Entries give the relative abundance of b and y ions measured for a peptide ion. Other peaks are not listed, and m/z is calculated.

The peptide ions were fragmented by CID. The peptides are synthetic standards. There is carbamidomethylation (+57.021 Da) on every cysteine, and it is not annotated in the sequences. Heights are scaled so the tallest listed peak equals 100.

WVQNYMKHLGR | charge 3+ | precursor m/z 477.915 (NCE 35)
(173.116) 1 y3++; (175.119) 3 y1; (232.140) 6 y2; (241.645) 26 y4++; (286.155) 15 b2; (305.693) 1 y5++; (345.224) 8 y3; (371.213) 2 y6++
(414.214) 5 b3; (452.745) 4 y7++; (482.283) 7 y4; (509.766) 19 y8++; (528.257) 1 b4; (544.261) 2 b8++; (573.795) 100 y9++; (600.803) 3 b9++
(610.378) 3 y5; (623.330) 62 y10++; (629.313) 17 b10++; (691.320) 1 b5; (741.419) 1 y6; (822.360) 2 b6; (904.482) 1 y7; (950.455) 1 b7
(1018.525) 1 y8

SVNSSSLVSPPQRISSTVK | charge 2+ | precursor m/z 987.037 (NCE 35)
(301.151) 1 b3; (347.229) 2 y3; (388.183) 2 b4; (434.261) 3 y4; (475.215) 1 b5; (508.298) 7 y9++; (521.293) 6 y5; (556.825) 2 y10++
(562.247) 2 b6; (600.341) 3 y11++; (634.377) 3 y6; (649.875) 1 y12++; (670.352) 1 b13++; (675.331) 7 b7; (706.417) 3 y13++; (749.933) 4 y14++
(770.410) 2 b15++; (774.399) 5 b8; (790.478) 6 y7; (793.449) 4 y15++; (813.926) 2 b16++; (836.965) 6 y16++; (861.431) 7 b9; (864.450) 4 b17++
(893.987) 23 y17++; (913.984) 6 b18++; (918.537) 4 y8; (943.521) 18 y18++; (958.484) 2 b10; (1015.589) 7 y9; (1055.537) 1 b11; (1112.642) 100 y10
(1183.595) 4 b12; (1199.674) 79 y11; (1298.743) 23 y12; (1339.696) 4 b13; (1411.827) 7 y13; (1452.781) 8 b14; (1498.859) 6 y14; (1539.812) 6 b15
(1585.891) 2 y15; (1626.845) 3 b16; (1672.923) 1 y16; (1727.892) 4 b17; (1786.966) 1 y17; (1826.961) 5 b18

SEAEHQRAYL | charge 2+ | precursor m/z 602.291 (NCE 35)
(217.082) 8 b2; (288.119) 5 b3; (295.165) 7 y2; (341.643) 1 b6++; (366.202) 1 y3; (394.214) 20 y6++; (417.162) 3 b4; (419.694) 17 b7++
(455.212) 51 b8++; (458.735) 3 y7++; (494.254) 41 y8++; (536.744) 100 b9++; (554.221) 15 b5; (558.775) 3 y9++; (650.362) 27 y5; (682.279) 8 b6
(787.421) 30 y6; (838.380) 5 b7; (909.417) 12 b8; (916.464) 7 y7; (987.501) 9 y8; (1072.481) 1 b9; (1116.543) 1 y9

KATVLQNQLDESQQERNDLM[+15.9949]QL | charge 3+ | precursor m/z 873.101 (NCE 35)
(257.173) 1 b5++; (260.160) 2 y2; (301.187) 1 b3; (378.224) 1 b7++; (400.255) 2 b4; (407.196) 9 y3; (442.253) 1 b8++; (453.229) 1 y7++
(513.340) 2 b5; (520.280) 2 y4; (556.309) 1 b10++; (581.780) 1 y9++; (620.830) 2 b11++; (635.307) 1 y5; (641.398) 3 b6; (664.346) 2 b12++
(689.325) 2 y11++; (728.376) 5 b13++; (749.350) 3 y6; (753.846) 3 y12++; (755.441) 1 b7; (792.405) 22 b14++; (811.360) 3 y13++; (856.926) 11 b15++
(883.500) 2 b8; (905.451) 6 y7; (931.931) 1 y15++; (934.977) 16 b16++; (988.953) 3 y16++; (991.998) 11 b17++; (996.584) 2 b9; (1034.494) 4 y8
(1049.512) 26 b18++; (1052.982) 2 y17++; (1106.054) 100 b19++; (1109.524) 3 y18++; (1111.611) 3 b10; (1162.552) 4 y9; (1179.571) 95 b20++; (1209.582) 1 y20++
(1240.653) 2 b11; (1243.601) 12 b21++; (1290.611) 1 y10; (1327.685) 1 b12; (1377.643) 1 y11; (1455.744) 1 b13; (1506.685) 1 y12; (1583.802) 1 b14
(1621.712) 1 y13; (1734.796) 1 y14

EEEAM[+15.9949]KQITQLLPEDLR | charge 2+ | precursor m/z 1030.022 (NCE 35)
(288.203) 6 y2; (388.135) 1 b3; (403.230) 6 y3; (459.172) 2 b4; (488.226) 1 b8++; (492.280) 1 y8++; (532.273) 2 y4; (599.346) 1 y10++
(602.779) 1 b10++; (606.208) 2 b5; (629.325) 100 y5; (659.321) 1 b11++; (663.375) 1 y11++; (727.422) 4 y12++; (734.303) 2 b6; (742.409) 34 y6
(764.390) 1 b13++; (800.940) 4 y13++; (828.911) 1 b14++; (836.459) 9 y14++; (855.493) 19 y7; (862.361) 4 b7; (886.425) 1 b15++; (900.980) 16 y15++
(965.501) 17 y16++; (975.445) 9 b8; (983.552) 12 y8; (1076.493) 3 b9; (1084.600) 33 y9; (1197.684) 20 y10; (1204.551) 4 b10; (1317.635) 9 b11
(1325.742) 23 y11; (1430.720) 32 b12; (1453.837) 9 y12; (1527.772) 1 b13; (1600.873) 1 y13; (1656.815) 2 b14; (1671.910) 1 y14; (1771.842) 19 b15
(1800.952) 1 y15; (1884.926) 2 b16

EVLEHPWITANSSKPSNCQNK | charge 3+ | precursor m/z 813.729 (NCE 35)
(229.118) 1 b2; (261.156) 1 y2; (275.126) 1 y4++; (332.148) 1 y5++; (342.202) 1 b3; (353.182) 1 b6++; (389.214) 1 y3; (424.190) 3 y7++
(446.222) 1 b7++; (471.245) 2 b4; (488.237) 3 y8++; (531.753) 1 y9++; (549.245) 2 y4; (553.287) 1 b9++; (575.269) 2 y10++; (608.304) 11 b5
(632.291) 3 y11++; (645.828) 2 b11++; (663.288) 3 y5; (667.810) 4 y12++; (689.344) 2 b12++; (705.357) 3 b6; (718.333) 5 y13++; (732.859) 2 b13++
(750.320) 3 y6; (774.875) 4 y14++; (845.433) 1 b15++; (847.373) 55 y7; (867.915) 11 y15++; (891.436) 1 b7; (916.441) 100 y16++; (975.468) 10 y8
(984.971) 31 y17++; (1004.520) 4 b8; (1025.986) 1 b18++; (1049.492) 14 y18++; (1062.500) 5 y9; (1105.568) 7 b9; (1106.034) 7 y19++; (1147.037) 5 b20++
(1149.532) 4 y10; (1176.605) 2 b10; (1263.575) 2 y11; (1290.648) 2 b11; (1334.612) 1 y12; (1377.680) 1 b12; (1435.659) 1 y13; (1464.712) 2 b13
(1548.744) 1 y14; (1592.807) 1 b14; (1734.823) 1 y15; (1831.876) 1 y16

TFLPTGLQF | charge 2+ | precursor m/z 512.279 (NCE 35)
(166.086) 25 y1; (249.123) 33 b2; (294.145) 13 y2; (362.207) 60 b3; (407.229) 10 y3; (459.260) 4 b4; (464.250) 7 y4; (560.308) 6 b5
(565.298) 5 y5; (617.329) 8 b6; (662.351) 100 y6; (730.413) 26 b7; (775.435) 5 y7; (858.472) 62 b8

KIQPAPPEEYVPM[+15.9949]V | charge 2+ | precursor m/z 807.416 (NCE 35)
(242.186) 1 b2; (265.122) 1 y2; (362.174) 52 y3; (370.245) 2 b3; (431.245) 1 b8++; (461.243) 2 y4; (467.298) 1 b4; (538.335) 10 b5
(577.298) 1 b10++; (624.306) 1 y5; (626.832) 1 b11++; (635.388) 1 b6; (675.359) 2 b12++; (732.440) 1 b7; (748.876) 9 b13++; (753.349) 1 y6
(861.483) 2 b8; (882.391) 1 y7; (979.444) 1 y8; (990.525) 2 b9; (1076.497) 17 y9; (1147.534) 1 y10; (1153.589) 4 b10; (1244.587) 5 y11
(1252.657) 100 b11; (1349.710) 1 b12; (1372.645) 1 y12; (1485.729) 1 y13; (1496.745) 1 b13

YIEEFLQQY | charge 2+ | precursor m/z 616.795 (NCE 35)
(182.081) 25 y1; (277.155) 8 b2; (310.140) 30 y2; (406.197) 19 b3; (438.198) 63 y3; (535.240) 61 b4; (551.282) 78 y4; (682.308) 61 b5
(698.351) 24 y5; (795.392) 100 b6; (827.393) 20 y6; (923.451) 59 b7; (956.436) 7 y7; (1051.510) 92 b8; (1069.520) 2 y8

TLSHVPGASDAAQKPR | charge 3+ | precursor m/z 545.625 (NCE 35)
(175.119) 3 y1; (200.637) 1 y3++; (215.139) 8 b2; (220.119) 1 b4++; (264.666) 1 y4++; (272.172) 16 y2; (300.185) 5 y5++; (302.171) 2 b3
(318.179) 1 b6++; (335.703) 32 y6++; (382.208) 5 b8++; (393.217) 6 y7++; (400.267) 17 y3; (436.733) 7 y8++; (439.230) 12 b4; (472.251) 9 y9++
(483.238) 13 b10++; (500.762) 10 y10++; (518.757) 12 b11++; (528.325) 43 y4; (538.298) 40 b5; (549.289) 31 y11++; (554.275) 2 b12++; (598.823) 35 y12++
(599.362) 54 y5; (618.304) 6 b13++; (635.351) 3 b6; (667.352) 21 y13++; (670.399) 23 y6; (682.352) 2 b14++; (692.373) 2 b7; (710.868) 100 y14++
(730.878) 2 b15++; (763.410) 5 b8; (767.410) 2 y15++; (785.426) 9 y7; (850.442) 5 b9; (872.458) 8 y8; (943.496) 9 y9; (965.469) 8 b10
(1000.517) 4 y10; (1036.506) 3 b11; (1097.570) 14 y11; (1107.543) 2 b12; (1196.638) 1 y12; (1235.601) 1 b13